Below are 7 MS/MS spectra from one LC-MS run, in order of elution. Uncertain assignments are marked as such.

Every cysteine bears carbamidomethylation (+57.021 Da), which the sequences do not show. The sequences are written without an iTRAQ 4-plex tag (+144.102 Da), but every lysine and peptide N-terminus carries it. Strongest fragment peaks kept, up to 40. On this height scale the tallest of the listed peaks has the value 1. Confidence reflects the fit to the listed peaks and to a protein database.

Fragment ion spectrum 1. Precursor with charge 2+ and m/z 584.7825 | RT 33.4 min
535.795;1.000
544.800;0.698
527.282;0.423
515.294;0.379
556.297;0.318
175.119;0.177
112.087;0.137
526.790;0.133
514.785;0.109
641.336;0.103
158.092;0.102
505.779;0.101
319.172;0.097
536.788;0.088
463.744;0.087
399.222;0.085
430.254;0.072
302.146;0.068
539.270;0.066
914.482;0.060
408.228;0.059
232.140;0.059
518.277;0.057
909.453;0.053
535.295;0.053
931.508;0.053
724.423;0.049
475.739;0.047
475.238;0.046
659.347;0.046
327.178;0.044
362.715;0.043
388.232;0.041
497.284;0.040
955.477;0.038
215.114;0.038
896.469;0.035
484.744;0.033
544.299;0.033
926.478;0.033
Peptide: ERGS[Phospho]PVSGR, probability 0.99
Species: Mus musculus
Observed mass: 1167.550 Da
Peak annotations:
535.795;1.000 (prec-98^2)
544.800;0.698 (?)
527.282;0.423 (?)
515.294;0.379 (y5)
556.297;0.318 (b4-98)
175.119;0.177 (y1)
112.087;0.137 (imm R-17)
526.790;0.133 (?)
514.785;0.109 (?)
641.336;0.103 (y7-98)
158.092;0.102 (y1-17)
505.779;0.101 (?)
319.172;0.097 (y3)
536.788;0.088 (?)
463.744;0.087 (?)
399.222;0.085 (y8-98^2)
430.254;0.072 (b2)
302.146;0.068 (y3-17)
539.270;0.066 (?)
914.482;0.060 (?)
408.228;0.059 (?)
232.140;0.059 (y2)
518.277;0.057 (?)
909.453;0.053 (?)
535.295;0.053 (?)
931.508;0.053 (?)
724.423;0.049 (?)
475.739;0.047 (?)
475.238;0.046 (?)
659.347;0.046 (?)
327.178;0.044 (b5-98^2)
362.715;0.043 (?)
388.232;0.041 (?)
497.284;0.040 (y5-18)
955.477;0.038 (?)
215.114;0.038 (y2-17)
896.469;0.035 (b8-98)
484.744;0.033 (?)
544.299;0.033 (?)
926.478;0.033 (?)

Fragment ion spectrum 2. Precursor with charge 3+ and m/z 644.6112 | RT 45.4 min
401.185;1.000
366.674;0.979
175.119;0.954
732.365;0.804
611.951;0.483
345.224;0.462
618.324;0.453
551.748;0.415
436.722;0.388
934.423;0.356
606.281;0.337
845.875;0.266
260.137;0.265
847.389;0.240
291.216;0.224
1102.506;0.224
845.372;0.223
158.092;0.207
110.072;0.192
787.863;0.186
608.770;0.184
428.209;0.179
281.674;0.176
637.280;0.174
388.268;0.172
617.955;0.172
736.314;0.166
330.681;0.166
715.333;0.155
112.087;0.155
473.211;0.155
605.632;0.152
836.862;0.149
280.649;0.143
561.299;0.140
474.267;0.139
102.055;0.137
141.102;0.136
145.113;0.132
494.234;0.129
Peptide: DSGRGDS[Phospho]VSDNGSEAVR, probability 0.99
Species: Mus musculus
Observed mass: 1930.812 Da
Peak annotations:
401.185;1.000 (b7-98^2)
366.674;0.979 (b6^2)
175.119;0.954 (y1)
732.365;0.804 (y7)
611.951;0.483 (prec-98^3)
345.224;0.462 (y3)
618.324;0.453 (y6)
551.748;0.415 (b10-98^2)
436.722;0.388 (?)
934.423;0.356 (y9)
606.281;0.337 (?)
845.875;0.266 (?)
260.137;0.265 (b1)
847.389;0.240 (y8)
291.216;0.224 (?)
1102.506;0.224 (?)
845.372;0.223 (?)
158.092;0.207 (y1-17)
110.072;0.192 (?)
787.863;0.186 (y16-98^2)
608.770;0.184 (b11-98^2)
428.209;0.179 (?)
281.674;0.176 (?)
637.280;0.174 (b12-98^2)
388.268;0.172 (?)
617.955;0.172 (?)
736.314;0.166 (?)
330.681;0.166 (?)
715.333;0.155 (y7-17)
112.087;0.155 (imm R-17)
473.211;0.155 (?)
605.632;0.152 (?)
836.862;0.149 (?)
280.649;0.143 (b4^2)
561.299;0.140 (y5)
474.267;0.139 (y4)
102.055;0.137 (imm E)
141.102;0.136 (?)
145.113;0.132 (?)
494.234;0.129 (b9-98^2)

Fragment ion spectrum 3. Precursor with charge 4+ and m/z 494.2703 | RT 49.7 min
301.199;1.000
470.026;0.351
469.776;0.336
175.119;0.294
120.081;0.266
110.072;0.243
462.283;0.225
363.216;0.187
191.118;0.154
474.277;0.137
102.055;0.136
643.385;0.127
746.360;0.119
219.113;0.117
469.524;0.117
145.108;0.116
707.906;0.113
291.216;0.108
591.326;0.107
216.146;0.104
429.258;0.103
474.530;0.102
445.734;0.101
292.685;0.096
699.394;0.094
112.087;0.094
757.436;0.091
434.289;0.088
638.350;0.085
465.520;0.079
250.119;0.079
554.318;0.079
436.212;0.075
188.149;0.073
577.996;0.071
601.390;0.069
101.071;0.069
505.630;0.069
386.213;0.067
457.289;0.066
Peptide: AFVESQQKS[Phospho]PGKR, probability 0.90 or AFVES[Phospho]QQKSPGKR, probability 0.05
Species: Mus musculus
Observed mass: 1973.052 Da
Peak annotations for the leading candidate:
301.199;1.000 (y4^2)
470.026;0.351 (prec-98^4 isotope)
469.776;0.336 (prec-98^4)
175.119;0.294 (y1)
120.081;0.266 (imm F)
110.072;0.243 (?)
462.283;0.225 (b3)
363.216;0.187 (b2)
191.118;0.154 (?)
474.277;0.137 (?)
102.055;0.136 (imm E)
643.385;0.127 (y9-98^2)
746.360;0.119 (?)
219.113;0.117 (?)
469.524;0.117 (?)
145.108;0.116 (tag ion)
707.906;0.113 (y10-98^2)
291.216;0.108 (?)
591.326;0.107 (b4)
216.146;0.104 (b1)
429.258;0.103 (?)
474.530;0.102 (?)
445.734;0.101 (?)
292.685;0.096 (y4-17^2)
699.394;0.094 (?)
112.087;0.094 (imm R-17)
757.436;0.091 (y11-98^2)
434.289;0.088 (a3)
638.350;0.085 (b9-98^2)
465.520;0.079 (?)
250.119;0.079 (?)
554.318;0.079 (?)
436.212;0.075 (?)
188.149;0.073 (a1)
577.996;0.071 (?)
601.390;0.069 (y4)
101.071;0.069 (imm Q)
505.630;0.069 (?)
386.213;0.067 (?)
457.289;0.066 (?)

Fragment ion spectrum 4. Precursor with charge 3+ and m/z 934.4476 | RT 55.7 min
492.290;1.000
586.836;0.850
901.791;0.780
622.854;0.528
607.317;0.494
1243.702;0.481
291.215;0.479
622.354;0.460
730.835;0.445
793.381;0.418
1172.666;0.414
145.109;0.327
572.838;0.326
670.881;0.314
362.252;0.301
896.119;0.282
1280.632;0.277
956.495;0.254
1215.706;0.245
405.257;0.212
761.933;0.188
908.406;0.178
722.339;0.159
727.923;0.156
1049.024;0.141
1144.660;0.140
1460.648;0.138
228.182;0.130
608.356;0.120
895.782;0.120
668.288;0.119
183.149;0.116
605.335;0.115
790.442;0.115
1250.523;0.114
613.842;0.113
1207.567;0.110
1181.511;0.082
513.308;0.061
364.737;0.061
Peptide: KTARPNSEAPLS[Phospho]GSEDADDSNK, probability 0.99
Species: Mus musculus
Observed mass: 2800.321 Da
Peak annotations:
492.290;1.000 (y3)
586.836;0.850 (b8^2)
901.791;0.780 (prec-98^3)
622.854;0.528 (b9^2 isotope)
607.317;0.494 (y4)
1243.702;0.481 (b9)
291.215;0.479 (y1)
622.354;0.460 (b9^2)
730.835;0.445 (y13-98^2)
793.381;0.418 (y6)
1172.666;0.414 (b8)
145.109;0.327 (tag ion)
572.838;0.326 (?)
670.881;0.314 (b10^2)
362.252;0.301 (?)
896.119;0.282 (?)
1280.632;0.277 (?)
956.495;0.254 (?)
1215.706;0.245 (a9)
405.257;0.212 (y2)
761.933;0.188 (b12-98^2)
908.406;0.178 (y7)
722.339;0.159 (y5)
727.923;0.156 (?)
1049.024;0.141 (b18-98^2)
1144.660;0.140 (?)
1460.648;0.138 (?)
228.182;0.130 (?)
608.356;0.120 (?)
895.782;0.120 (?)
668.288;0.119 (?)
183.149;0.116 (?)
605.335;0.115 (?)
790.442;0.115 (b13-98^2)
1250.523;0.114 (y11-98)
613.842;0.113 (b9-17^2)
1207.567;0.110 (?)
1181.511;0.082 (y10)
513.308;0.061 (b7-18^2)
364.737;0.061 (b4-17^2)

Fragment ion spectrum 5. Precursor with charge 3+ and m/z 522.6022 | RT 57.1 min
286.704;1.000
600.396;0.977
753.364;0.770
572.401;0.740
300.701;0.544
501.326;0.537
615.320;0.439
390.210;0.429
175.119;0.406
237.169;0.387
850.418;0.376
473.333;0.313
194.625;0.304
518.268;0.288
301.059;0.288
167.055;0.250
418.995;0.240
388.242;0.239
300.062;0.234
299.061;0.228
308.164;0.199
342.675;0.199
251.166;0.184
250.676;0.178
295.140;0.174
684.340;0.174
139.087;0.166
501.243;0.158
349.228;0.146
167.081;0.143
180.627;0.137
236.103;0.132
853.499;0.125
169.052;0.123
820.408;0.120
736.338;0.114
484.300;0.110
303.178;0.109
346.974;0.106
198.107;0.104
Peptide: RSIVPSS[Phospho]PQSQR, probability 0.98
Species: Mus musculus
Observed mass: 1564.785 Da
Peak annotations:
286.704;1.000 (?)
600.396;0.977 (b4)
753.364;0.770 (?)
572.401;0.740 (a4)
300.701;0.544 (b4^2)
501.326;0.537 (b3)
615.320;0.439 (y5)
390.210;0.429 (y3)
175.119;0.406 (y1)
237.169;0.387 (?)
850.418;0.376 (?)
473.333;0.313 (a3)
194.625;0.304 (b2^2)
518.268;0.288 (y4)
301.059;0.288 (?)
167.055;0.250 (?)
418.995;0.240 (?)
388.242;0.239 (b2)
300.062;0.234 (?)
299.061;0.228 (?)
308.164;0.199 (y5^2)
342.675;0.199 (y6-98^2)
251.166;0.184 (b3^2)
250.676;0.178 (?)
295.140;0.174 (?)
684.340;0.174 (y6-98)
139.087;0.166 (?)
501.243;0.158 (y4-17)
349.228;0.146 (b5^2)
167.081;0.143 (?)
180.627;0.137 (?)
236.103;0.132 (?)
853.499;0.125 (b7-98)
169.052;0.123 (?)
820.408;0.120 (?)
736.338;0.114 (?)
484.300;0.110 (b3-17)
303.178;0.109 (y2)
346.974;0.106 (?)
198.107;0.104 (?)

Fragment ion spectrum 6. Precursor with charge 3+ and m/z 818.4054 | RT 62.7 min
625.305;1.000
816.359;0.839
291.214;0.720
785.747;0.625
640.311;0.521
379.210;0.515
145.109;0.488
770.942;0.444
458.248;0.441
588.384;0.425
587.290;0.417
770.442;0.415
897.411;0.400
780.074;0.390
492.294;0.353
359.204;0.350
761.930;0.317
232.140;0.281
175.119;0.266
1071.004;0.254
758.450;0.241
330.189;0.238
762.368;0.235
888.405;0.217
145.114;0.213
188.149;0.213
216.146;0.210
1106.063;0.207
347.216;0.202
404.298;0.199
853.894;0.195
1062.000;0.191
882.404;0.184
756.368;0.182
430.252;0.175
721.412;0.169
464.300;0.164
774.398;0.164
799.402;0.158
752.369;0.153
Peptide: ANQEGGDVPGTRRDST[Phospho]PSLK, probability 0.70 or ANQEGGDVPGTRRDS[Phospho]TPSLK, probability 0.20 or other, probability 0.10
Species: Mus musculus
Observed mass: 2452.194 Da
Peak annotations for the leading candidate:
625.305;1.000 (?)
816.359;0.839 (b7)
291.214;0.720 (y1)
785.747;0.625 (prec-98^3)
640.311;0.521 (?)
379.210;0.515 (?)
145.109;0.488 (tag ion)
770.942;0.444 (y13-98^2 isotope)
458.248;0.441 (b3)
588.384;0.425 (y4)
587.290;0.417 (b4)
770.442;0.415 (y13-98^2)
897.411;0.400 (b8-18)
780.074;0.390 (?)
492.294;0.353 (?)
359.204;0.350 (?)
761.930;0.317 (?)
232.140;0.281 (?)
175.119;0.266 (?)
1071.004;0.254 (?)
758.450;0.241 (y6-98)
330.189;0.238 (b2)
762.368;0.235 (?)
888.405;0.217 (?)
145.114;0.213 (?)
188.149;0.213 (a1)
216.146;0.210 (b1)
1106.063;0.207 (?)
347.216;0.202 (?)
404.298;0.199 (y2)
853.894;0.195 (?)
1062.000;0.191 (?)
882.404;0.184 (?)
756.368;0.182 (?)
430.252;0.175 (a3)
721.412;0.169 (?)
464.300;0.164 (?)
774.398;0.164 (?)
799.402;0.158 (?)
752.369;0.153 (y5-17)

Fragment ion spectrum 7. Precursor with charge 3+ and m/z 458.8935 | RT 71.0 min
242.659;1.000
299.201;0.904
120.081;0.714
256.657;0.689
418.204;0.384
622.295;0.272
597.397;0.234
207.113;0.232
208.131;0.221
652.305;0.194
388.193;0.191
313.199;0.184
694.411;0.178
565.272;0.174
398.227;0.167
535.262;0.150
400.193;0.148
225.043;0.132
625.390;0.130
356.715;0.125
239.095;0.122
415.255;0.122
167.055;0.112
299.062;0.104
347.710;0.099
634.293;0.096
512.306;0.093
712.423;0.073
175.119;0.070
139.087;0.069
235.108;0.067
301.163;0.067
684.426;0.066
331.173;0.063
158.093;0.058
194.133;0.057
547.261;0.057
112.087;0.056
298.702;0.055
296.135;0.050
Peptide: RGGPISFSSS[Phospho]R, probability 0.55 or RGGPISFSS[Phospho]SR, probability 0.35 or RGGPISFS[Phospho]SSR, probability 0.05
Species: Mus musculus
Observed mass: 1373.659 Da
Peak annotations for the leading candidate:
242.659;1.000 (?)
299.201;0.904 (?)
120.081;0.714 (imm F)
256.657;0.689 (b4^2)
418.204;0.384 (y4-98)
622.295;0.272 (?)
597.397;0.234 (a5)
207.113;0.232 (int(SF-28))
208.131;0.221 (b3^2)
652.305;0.194 (y6-98)
388.193;0.191 (?)
313.199;0.184 (b5^2)
694.411;0.178 (b6-18)
565.272;0.174 (y5-98)
398.227;0.167 (b3-17)
535.262;0.150 (?)
400.193;0.148 (?)
225.043;0.132 (?)
625.390;0.130 (b5)
356.715;0.125 (b6^2)
239.095;0.122 (?)
415.255;0.122 (b3)
167.055;0.112 (?)
299.062;0.104 (?)
347.710;0.099 (b6-18^2)
634.293;0.096 (?)
512.306;0.093 (b4)
712.423;0.073 (b6)
175.119;0.070 (y1)
139.087;0.069 (?)
235.108;0.067 (int(SF))
301.163;0.067 (?)
684.426;0.066 (a6)
331.173;0.063 (y3-98)
158.093;0.058 (y1-17)
194.133;0.057 (?)
547.261;0.057 (?)
112.087;0.056 (imm R-17)
298.702;0.055 (?)
296.135;0.050 (?)

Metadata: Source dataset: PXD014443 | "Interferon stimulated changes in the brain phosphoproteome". The sample was obtained from Mus musculus. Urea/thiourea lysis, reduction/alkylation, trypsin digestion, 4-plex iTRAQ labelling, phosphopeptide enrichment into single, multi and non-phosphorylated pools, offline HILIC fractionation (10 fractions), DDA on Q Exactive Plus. Sample details: material: primary astrocytes; extract: singly phosphorylated peptides; fraction: 2. Peptides were produced with trypsin as the protease.